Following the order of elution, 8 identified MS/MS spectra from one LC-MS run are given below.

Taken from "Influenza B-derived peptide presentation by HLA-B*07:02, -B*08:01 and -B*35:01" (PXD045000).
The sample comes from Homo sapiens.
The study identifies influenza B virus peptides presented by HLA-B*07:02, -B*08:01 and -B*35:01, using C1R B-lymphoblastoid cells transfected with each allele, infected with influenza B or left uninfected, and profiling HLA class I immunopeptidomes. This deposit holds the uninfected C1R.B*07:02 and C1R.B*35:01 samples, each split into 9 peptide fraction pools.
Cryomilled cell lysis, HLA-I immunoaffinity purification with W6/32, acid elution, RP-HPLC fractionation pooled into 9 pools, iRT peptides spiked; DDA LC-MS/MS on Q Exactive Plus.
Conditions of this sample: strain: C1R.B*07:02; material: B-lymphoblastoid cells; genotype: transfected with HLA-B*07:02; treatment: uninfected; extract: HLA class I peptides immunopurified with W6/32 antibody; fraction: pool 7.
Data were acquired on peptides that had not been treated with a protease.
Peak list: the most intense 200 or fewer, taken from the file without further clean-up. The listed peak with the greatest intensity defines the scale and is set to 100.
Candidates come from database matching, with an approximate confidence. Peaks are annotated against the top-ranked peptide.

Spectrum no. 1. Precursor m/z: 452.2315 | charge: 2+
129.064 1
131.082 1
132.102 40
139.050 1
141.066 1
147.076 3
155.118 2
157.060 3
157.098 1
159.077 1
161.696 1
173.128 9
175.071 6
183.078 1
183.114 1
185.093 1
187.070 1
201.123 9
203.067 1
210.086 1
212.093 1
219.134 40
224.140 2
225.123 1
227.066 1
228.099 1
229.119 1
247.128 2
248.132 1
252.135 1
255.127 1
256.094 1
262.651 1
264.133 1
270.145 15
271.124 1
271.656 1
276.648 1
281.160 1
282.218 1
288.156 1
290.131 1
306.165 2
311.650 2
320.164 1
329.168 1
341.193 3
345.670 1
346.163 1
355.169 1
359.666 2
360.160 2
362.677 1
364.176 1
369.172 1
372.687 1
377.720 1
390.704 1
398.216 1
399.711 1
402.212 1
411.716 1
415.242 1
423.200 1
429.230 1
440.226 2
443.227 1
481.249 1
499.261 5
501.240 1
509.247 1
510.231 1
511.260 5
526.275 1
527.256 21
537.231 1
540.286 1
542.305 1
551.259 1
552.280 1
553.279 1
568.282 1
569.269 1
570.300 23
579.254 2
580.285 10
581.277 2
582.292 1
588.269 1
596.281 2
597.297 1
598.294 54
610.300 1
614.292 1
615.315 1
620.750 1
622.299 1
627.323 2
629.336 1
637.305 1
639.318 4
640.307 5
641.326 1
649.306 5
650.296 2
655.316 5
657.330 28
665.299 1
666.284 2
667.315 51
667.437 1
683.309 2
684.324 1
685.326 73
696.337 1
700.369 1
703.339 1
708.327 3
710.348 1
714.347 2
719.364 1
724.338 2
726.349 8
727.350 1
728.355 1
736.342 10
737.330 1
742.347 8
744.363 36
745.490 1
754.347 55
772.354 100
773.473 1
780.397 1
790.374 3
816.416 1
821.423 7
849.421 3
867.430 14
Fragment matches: 772.35 -> b8; 685.33 -> b7; 754.35 -> b8-H2O; 598.29 -> b6; 667.32 -> b7-H2O; 132.10 -> y1; 219.13 -> y2; 744.36 -> a8; 657.33 -> a7; 570.30 -> a6; 527.26 -> b5; 580.29 -> b6-H2O; 201.12 -> y2-H2O; 175.07 -> SS internal; 511.26 -> PRGEA internal; 499.26 -> a5; 157.06 -> SS-H2O internal; 341.19 -> b3; 147.08 -> SS-CO internal; 440.23 -> PRGE internal; 306.17 -> y3; 509.25 -> b5-H2O; 264.13 -> b5 2+; 398.22 -> b4; 719.36 -> y7; 288.16 -> y3-H2O; 510.23 -> b5-NH3; 157.10 -> a2; 159.08 -> AS internal; 399.71 -> y8-H2O 2+; 816.42 -> y8; 141.07 -> AS-H2O internal; 443.23 -> p-H2O 2+; 185.09 -> b2; 131.08 -> AS-CO internal; 187.07 -> GE internal; 255.13 -> b5-H2O 2+
Candidate: SPRGEASSL, very high, 99%
Mods: none; Error: +3.0 ppm; Matched intensity: 77%; Protein: YY1-associated factor 2 (YAF2, Q8IY57)

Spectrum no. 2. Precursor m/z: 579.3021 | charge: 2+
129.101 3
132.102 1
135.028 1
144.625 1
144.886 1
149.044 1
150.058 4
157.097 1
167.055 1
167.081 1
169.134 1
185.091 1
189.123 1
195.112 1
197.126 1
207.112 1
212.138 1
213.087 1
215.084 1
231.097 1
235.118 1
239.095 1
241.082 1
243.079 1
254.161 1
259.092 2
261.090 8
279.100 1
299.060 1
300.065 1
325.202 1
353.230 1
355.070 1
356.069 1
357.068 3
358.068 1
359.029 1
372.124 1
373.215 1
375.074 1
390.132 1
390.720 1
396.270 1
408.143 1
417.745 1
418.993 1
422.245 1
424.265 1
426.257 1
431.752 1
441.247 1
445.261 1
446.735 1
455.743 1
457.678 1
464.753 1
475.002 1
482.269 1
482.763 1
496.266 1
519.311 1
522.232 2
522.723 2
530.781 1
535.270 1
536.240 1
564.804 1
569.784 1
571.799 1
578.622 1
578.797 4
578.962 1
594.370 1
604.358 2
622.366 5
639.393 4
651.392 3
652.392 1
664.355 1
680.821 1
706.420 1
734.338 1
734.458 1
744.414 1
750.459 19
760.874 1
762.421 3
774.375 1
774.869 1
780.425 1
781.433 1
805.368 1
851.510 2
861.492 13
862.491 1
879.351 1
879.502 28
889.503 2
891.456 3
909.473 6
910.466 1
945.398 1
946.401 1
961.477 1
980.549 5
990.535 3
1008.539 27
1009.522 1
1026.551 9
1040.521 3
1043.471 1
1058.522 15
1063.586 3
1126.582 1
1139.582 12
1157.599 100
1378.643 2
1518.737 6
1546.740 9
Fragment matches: 1157.60 -> p; 879.50 -> b8; 1008.54 -> b9; 750.46 -> b7; 1058.52 -> y9; 861.49 -> b8-H2O; 261.09 -> y2-H2O; 980.55 -> a9; 622.37 -> b6; 150.06 -> y1; 990.54 -> b9-H2O; 1040.52 -> y9-H2O; 651.39 -> PRAPTK internal; 851.51 -> a8; 259.09 -> EE internal; 604.36 -> b6-H2O; 536.24 -> y4; 279.10 -> y2; 424.27 -> b4; 353.23 -> b3; 390.13 -> y3-H2O; 241.08 -> EE-H2O internal; 961.48 -> y8; 231.10 -> EE-CO internal; 254.16 -> PR internal; 734.34 -> y6; 594.37 -> a6; 805.37 -> y7; 169.13 -> a2; 496.27 -> b9-NH3 2+; 862.49 -> b8-H2O 13C; 408.14 -> y3; 197.13 -> b2; 396.27 -> a4; 652.39 -> PRAPTK internal 13C
Candidate: VPRAPTKEEM, very high, 99%
Mods: none; Error: -1.2 ppm; Matched intensity: 69%; Protein: Abnormal spindle-like microcephaly-associated protein (ASPM, Q8IZT6)

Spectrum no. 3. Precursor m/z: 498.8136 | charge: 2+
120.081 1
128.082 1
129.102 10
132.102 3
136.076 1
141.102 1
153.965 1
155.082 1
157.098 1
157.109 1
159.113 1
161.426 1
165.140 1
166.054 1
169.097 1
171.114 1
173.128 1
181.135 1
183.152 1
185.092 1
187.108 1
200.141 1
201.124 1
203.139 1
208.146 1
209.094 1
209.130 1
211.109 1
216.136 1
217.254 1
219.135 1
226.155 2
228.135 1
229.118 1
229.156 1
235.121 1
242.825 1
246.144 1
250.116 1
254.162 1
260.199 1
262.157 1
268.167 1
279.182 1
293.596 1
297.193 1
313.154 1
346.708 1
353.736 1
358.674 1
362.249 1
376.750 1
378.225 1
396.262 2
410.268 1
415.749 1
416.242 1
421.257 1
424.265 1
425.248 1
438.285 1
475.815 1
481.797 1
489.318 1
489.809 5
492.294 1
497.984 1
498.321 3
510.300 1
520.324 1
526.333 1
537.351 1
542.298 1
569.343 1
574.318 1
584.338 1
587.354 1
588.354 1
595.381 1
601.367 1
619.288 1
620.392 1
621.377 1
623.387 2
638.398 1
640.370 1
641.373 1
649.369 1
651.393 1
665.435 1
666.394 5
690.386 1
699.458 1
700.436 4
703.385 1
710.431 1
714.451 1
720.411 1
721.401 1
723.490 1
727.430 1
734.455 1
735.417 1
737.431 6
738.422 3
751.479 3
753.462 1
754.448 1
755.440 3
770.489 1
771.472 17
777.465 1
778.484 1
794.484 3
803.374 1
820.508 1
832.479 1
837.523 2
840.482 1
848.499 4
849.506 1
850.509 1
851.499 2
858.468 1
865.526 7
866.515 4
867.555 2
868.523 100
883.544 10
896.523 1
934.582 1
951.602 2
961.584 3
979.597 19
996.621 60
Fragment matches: 868.52 -> y8; 996.62 -> p; 771.47 -> y7; 865.53 -> b8; 489.81 -> p-H2O 2+; 848.50 -> b8-NH3; 751.48 -> b7; 132.10 -> y1; 851.50 -> y8-NH3; 226.16 -> b2; 396.26 -> b4; 623.39 -> PGLKNL internal; 229.12 -> y2-NH3; 246.14 -> y2; 849.51 -> b8-NH3 13C; 208.15 -> b2-H2O; 268.17 -> PGL internal; 209.13 -> b2-NH3; 424.27 -> b8-H2O 2+; 638.40 -> b6; 228.14 -> y2-H2O; 734.46 -> b7-NH3; 601.37 -> y5; 723.49 -> a7; 714.45 -> y6; 620.39 -> b6-H2O; 621.38 -> b6-NH3; 584.34 -> y5-NH3; 510.30 -> PGLKN internal; 754.45 -> y7-NH3; 850.51 -> b8-NH3 13C2; 155.08 -> PG internal; 171.11 -> GL internal
Candidate: KPGLKNLNL, very high, 99%
Mods: none; Error: -0.1 ppm; Matched intensity: 65%; Protein: SOSS complex subunit B1 (NABP2, Q9BQ15)

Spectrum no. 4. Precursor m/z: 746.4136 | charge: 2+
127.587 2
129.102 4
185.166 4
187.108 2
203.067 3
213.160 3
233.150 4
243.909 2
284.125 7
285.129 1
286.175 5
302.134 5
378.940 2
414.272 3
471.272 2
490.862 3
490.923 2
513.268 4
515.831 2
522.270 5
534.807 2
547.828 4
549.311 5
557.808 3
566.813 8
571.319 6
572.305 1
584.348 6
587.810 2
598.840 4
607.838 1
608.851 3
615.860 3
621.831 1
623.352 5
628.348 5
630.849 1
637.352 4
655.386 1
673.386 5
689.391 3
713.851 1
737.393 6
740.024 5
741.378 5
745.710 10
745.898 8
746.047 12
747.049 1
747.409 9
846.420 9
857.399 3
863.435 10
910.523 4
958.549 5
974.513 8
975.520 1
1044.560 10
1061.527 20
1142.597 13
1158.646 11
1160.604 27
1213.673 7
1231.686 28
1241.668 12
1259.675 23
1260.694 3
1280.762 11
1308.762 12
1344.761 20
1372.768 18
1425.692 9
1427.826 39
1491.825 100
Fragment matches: 1491.83 -> p; 1231.69 -> a11; 1160.60 -> b10; 1259.68 -> b11; 1344.76 -> a12; 1061.53 -> b9; 1372.77 -> b12; 1142.60 -> b10-H2O; 1241.67 -> b11-H2O; 1308.76 -> b12-CH4SO; 846.42 -> b7; 974.51 -> b8; 284.13 -> b3-H2O; 571.32 -> b5; 522.27 -> b9-H2O 2+; 302.13 -> b3; 286.18 -> SVV internal; 233.15 -> y2; 203.07 -> b2; 414.27 -> KSVV internal; 572.31 -> b10-NH3 2+; 285.13 -> b3-H2O 13C; 975.52 -> b8 13C; 621.83 -> b11-NH3 2+
Candidate: DSVLRM[+15.9949]QKSVVIT, very high, 99%
Mods: oxidation on M6; Error: -0.0 ppm; Matched intensity: 56%; Protein: Cysteinyl leukotriene receptor 1 (CYSLTR1, Q9Y271)

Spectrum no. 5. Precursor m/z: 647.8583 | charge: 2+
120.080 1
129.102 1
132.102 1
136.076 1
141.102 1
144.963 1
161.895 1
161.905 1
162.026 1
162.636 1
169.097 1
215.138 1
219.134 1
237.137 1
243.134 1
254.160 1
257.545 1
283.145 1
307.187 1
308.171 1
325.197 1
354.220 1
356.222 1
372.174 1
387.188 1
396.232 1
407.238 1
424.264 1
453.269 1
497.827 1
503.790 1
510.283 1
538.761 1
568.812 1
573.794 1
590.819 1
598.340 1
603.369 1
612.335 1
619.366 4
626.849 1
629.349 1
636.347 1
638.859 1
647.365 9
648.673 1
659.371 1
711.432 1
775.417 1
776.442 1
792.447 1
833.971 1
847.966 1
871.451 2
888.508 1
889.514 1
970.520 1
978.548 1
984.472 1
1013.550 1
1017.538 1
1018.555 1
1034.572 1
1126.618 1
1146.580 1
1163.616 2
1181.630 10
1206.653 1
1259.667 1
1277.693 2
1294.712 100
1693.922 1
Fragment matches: 1294.71 -> p; 1163.62 -> b10; 871.45 -> y7; 659.37 -> y5; 636.35 -> b6; 970.52 -> y8; 1034.57 -> b9; 1017.54 -> b9-NH3; 1126.62 -> y9; 638.86 -> p-H2O 2+; 792.45 -> b7; 1206.65 -> y10-NH3; 325.20 -> b3; 888.51 -> b8-NH3; 243.13 -> y2-H2O; 612.34 -> y10 2+; 132.10 -> y1; 775.42 -> b7-NH3; 1146.58 -> b10-NH3; 407.24 -> b4-NH3; 308.17 -> b3-NH3; 169.10 -> b2; 141.10 -> a2; 307.19 -> b3-H2O; 424.26 -> b4; 573.79 -> b10-NH3 2+; 453.27 -> b8 2+; 372.17 -> y3-H2O; 889.51 -> b8-NH3 13C
Candidate: APRVPDRLEEL, high, 90%
Mods: none; Error: -1.6 ppm; Matched intensity: 78%; Protein: O-phosphoseryl-tRNA(Sec) selenium transferase (SEPSECS, Q9HD40)

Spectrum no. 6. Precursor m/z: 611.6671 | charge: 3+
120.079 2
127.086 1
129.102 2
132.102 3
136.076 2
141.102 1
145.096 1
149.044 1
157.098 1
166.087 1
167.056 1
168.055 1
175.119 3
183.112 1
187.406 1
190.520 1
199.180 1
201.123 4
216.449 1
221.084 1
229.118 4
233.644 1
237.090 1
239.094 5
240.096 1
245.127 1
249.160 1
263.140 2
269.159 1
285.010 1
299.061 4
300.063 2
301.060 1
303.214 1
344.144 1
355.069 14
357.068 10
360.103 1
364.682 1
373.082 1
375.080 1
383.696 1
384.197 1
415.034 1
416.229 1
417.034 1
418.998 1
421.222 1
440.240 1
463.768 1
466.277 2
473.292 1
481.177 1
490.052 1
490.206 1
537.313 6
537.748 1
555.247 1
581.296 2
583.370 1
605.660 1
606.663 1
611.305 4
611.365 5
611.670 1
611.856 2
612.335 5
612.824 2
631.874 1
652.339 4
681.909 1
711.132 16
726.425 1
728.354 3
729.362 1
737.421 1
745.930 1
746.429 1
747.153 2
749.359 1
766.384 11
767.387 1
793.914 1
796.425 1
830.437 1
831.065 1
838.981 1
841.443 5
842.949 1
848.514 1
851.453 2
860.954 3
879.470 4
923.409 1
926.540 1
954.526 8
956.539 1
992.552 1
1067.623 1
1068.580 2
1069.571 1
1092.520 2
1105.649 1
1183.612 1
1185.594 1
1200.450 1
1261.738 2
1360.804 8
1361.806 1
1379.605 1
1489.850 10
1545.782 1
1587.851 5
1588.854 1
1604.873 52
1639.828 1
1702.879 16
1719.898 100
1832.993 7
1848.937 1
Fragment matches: 1719.90 -> y14; 1604.87 -> y13; 1702.88 -> y14-NH3; 766.38 -> y6; 1489.85 -> y12; 1360.80 -> y11; 954.53 -> b8; 1832.99 -> p; 537.31 -> y4; 1587.85 -> y13-NH3; 841.44 -> b7; 201.12 -> a2; 879.47 -> y7; 229.12 -> b2; 652.34 -> y5; 728.35 -> b6; 175.12 -> y1; 851.45 -> y14-H2O 2+; 466.28 -> y3; 136.08 -> immonium Y; 1261.74 -> y10; 1361.81 -> y11 13C; 344.14 -> b3; 749.36 -> y6-NH3; 1588.85 -> y13-NH3 13C; 992.55 -> y8; 364.68 -> b6 2+; 421.22 -> b7 2+; 440.24 -> y7 2+; 605.66 -> p-H2O 3+; 360.10 -> DDE internal; 611.67 -> p 3+; 303.21 -> y2; 383.70 -> y6 2+; 233.64 -> y3 2+; 269.16 -> y4 2+; 767.39 -> y6 13C; 729.36 -> b6 13C
Candidate: IDDEVRILINDAYKR, very high, 99%
Mods: none; Error: +0.1 ppm; Matched intensity: 66%; Protein: Mitochondrial inner membrane m-AAA protease component AFG3L2 (AFG3L2, Q9Y4W6)

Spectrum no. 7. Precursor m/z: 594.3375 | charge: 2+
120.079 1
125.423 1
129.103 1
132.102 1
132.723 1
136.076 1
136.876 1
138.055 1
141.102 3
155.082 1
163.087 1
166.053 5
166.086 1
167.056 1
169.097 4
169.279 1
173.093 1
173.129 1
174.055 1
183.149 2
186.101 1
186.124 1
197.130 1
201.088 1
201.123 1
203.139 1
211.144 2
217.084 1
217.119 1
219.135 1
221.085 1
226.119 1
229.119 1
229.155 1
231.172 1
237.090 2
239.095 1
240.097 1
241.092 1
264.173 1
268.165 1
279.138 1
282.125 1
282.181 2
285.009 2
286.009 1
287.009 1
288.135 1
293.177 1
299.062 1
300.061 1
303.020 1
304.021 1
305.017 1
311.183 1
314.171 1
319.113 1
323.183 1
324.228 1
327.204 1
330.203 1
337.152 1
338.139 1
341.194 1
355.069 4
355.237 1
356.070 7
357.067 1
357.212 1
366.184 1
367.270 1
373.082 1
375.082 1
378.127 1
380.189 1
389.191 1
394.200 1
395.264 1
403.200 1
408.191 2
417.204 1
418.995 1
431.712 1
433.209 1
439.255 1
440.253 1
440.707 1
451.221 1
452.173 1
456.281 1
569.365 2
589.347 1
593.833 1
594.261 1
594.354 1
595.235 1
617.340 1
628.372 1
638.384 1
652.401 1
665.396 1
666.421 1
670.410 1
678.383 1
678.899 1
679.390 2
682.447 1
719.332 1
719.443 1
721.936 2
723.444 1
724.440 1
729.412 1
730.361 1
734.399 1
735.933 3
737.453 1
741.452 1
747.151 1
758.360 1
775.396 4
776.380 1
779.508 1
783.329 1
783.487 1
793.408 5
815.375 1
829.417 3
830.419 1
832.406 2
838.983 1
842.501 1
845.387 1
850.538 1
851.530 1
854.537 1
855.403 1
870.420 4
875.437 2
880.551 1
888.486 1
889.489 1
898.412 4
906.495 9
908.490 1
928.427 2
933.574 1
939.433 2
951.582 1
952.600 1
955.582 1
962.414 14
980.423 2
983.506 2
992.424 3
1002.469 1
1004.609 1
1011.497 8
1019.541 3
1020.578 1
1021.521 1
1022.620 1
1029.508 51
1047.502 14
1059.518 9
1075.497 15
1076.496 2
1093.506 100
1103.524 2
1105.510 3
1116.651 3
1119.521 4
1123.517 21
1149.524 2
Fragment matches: 906.50 -> y8; 793.41 -> y7; 166.05 -> y1; 169.10 -> b2; 775.40 -> y7-H2O; 141.10 -> a2; 237.09 -> y2; 282.18 -> b3; 737.45 -> b7; 311.18 -> b6-NH3 2+; 451.22 -> y4; 951.58 -> b9; 338.14 -> y3; 888.49 -> y8-H2O; 678.38 -> y6; 850.54 -> b8; 395.26 -> b4; 638.38 -> b6; 719.44 -> b7-H2O; 173.09 -> y2-CH4SO; 933.57 -> b9-H2O; 842.50 -> y8-CH4SO; 367.27 -> a4; 1022.62 -> b10; 1004.61 -> b10-H2O; 955.58 -> y9-CH4SO; 729.41 -> y7-CH4SO; 433.21 -> y4-H2O; 167.06 -> y1 13C; 264.17 -> b3-H2O; 776.38 -> y7-NH3; 889.49 -> y8-H2O 13C
Candidate: APILDKVLTAM[+15.9949], high, 90%
Mods: oxidation on M11; Error: -2.3 ppm; Matched intensity: 12%; Protein: Leupaxin (LPXN, O60711)

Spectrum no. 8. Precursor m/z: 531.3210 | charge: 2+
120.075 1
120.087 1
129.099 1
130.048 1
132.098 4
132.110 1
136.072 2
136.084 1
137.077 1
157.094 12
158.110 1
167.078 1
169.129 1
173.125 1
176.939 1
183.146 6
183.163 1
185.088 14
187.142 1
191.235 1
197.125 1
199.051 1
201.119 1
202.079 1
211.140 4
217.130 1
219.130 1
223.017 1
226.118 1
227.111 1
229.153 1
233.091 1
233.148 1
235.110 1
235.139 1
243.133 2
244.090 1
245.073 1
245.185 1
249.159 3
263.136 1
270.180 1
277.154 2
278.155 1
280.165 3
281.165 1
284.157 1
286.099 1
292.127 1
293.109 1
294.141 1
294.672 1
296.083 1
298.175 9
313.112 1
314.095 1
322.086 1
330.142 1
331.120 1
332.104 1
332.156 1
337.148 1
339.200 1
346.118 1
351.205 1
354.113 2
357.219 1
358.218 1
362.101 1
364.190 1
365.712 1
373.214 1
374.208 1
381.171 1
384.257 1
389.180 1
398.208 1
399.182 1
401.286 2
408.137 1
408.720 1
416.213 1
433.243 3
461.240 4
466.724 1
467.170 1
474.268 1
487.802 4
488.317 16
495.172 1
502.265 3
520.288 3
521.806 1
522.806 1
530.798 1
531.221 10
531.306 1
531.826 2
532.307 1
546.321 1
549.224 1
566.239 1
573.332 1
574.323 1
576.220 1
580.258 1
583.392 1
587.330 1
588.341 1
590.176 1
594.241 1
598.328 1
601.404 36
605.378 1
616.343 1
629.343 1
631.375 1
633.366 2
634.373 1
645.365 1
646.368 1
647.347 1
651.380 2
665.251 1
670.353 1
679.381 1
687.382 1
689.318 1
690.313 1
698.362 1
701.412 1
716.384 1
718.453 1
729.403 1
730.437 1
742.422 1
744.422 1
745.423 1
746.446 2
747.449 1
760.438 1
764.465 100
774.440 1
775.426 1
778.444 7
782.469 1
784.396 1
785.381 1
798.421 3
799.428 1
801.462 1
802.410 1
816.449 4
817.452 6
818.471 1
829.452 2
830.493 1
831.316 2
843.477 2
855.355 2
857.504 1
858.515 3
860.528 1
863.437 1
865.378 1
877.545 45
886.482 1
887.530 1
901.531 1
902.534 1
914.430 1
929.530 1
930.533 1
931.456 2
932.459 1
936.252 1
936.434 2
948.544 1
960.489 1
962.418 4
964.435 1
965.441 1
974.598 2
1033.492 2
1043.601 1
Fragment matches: 764.47 -> y6; 877.55 -> y7; 601.40 -> y5; 488.32 -> y4; 185.09 -> b2; 157.09 -> a2; 298.18 -> b3; 817.45 -> b7; 487.80 -> y8 2+; 461.24 -> b4; 249.16 -> IY-CO internal; 280.17 -> b3-H2O; 433.24 -> a4; 520.29 -> YISR internal; 746.45 -> y6-H2O; 974.60 -> y8; 277.15 -> IY internal; 401.29 -> y3; 374.21 -> PIY internal; 245.19 -> y2; 574.32 -> b5; 384.26 -> y3-NH3; 747.45 -> y6-H2O 13C; 167.08 -> b2-H2O; 860.53 -> y7-NH3; 583.39 -> y5-H2O; 270.18 -> a3; 278.16 -> IY internal 13C; 281.17 -> b3-H2O 13C
Candidate: SPIYISRII, very high, 99%
Mods: none; Error: -0.6 ppm; Matched intensity: 65%